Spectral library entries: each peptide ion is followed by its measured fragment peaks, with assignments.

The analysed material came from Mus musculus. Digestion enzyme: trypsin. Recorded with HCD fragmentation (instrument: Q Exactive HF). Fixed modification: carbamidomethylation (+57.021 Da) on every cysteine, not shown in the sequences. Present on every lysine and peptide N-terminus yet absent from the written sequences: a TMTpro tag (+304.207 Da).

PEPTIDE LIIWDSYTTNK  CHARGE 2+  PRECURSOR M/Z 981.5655
120.081; 2
136.076; 8 <imm(Y)>
138.055; 3
139.087; 2
152.057; 1
158.093; 1
159.092; 3 <imm(W)>
167.082; 15
173.150; 2
175.119; 4
178.166; 1
179.170; 3
181.061; 1
185.092; 1
195.077; 5
199.181; 1
223.108; 3 <int(SY-CO)>
230.170; 15
232.177; 4
233.181; 7
236.139; 3
241.082; 1
248.194; 3
251.103; 1 <int(SY)>
251.204; 2
264.134; 4
292.129; 1
300.134; 2
302.113; 1 <int(WD)>
304.211; 1
304.231; 4
305.214; 40 <intact tag>
322.241; 3
323.225; 8
329.193; 5
348.119; 1
388.288; 10
389.146; 2 <int(WDS)>
389.300; 1
390.304; 39 <a1>
404.282; 1
405.278; 4
417.296; 3
417.314; 1
418.299; 100 <b1>
433.273; 24
451.320; 22 <y1>
503.388; 9 <a2>
518.362; 3
530.379; 2
530.399; 1
531.383; 63 <b2>
546.357; 11
548.337; 2 <y2-NH3>
550.388; 1
563.384; 3
565.363; 13 <y2>
608.351; 2
616.472; 5 <a3>
644.467; 29 <b3>
646.421; 2
666.411; 11 <y3>
674.416; 13
713.346; 1
728.117; 1
767.459; 10 <y4>
786.558; 2
802.552; 2 <a4>
830.547; 4 <b4>
840.490; 1
877.490; 3
930.522; 3 <y5>
945.574; 12 <b5>
1000.529; 1 <y6-NH3>
1014.594; 2 <b6-H2O>
1017.555; 9 <y6>
1032.606; 4 <b6>
1132.583; 4 <y7>
1167.674; 2
1177.659; 2 <b7-H2O>
1278.705; 1 <b8-H2O>
1300.653; 1 <y8-H2O>
1318.661; 4 <y8>
1431.741; 2 <y9>
1801.974; 1
1806.987; 1
Chance of being right: 0.99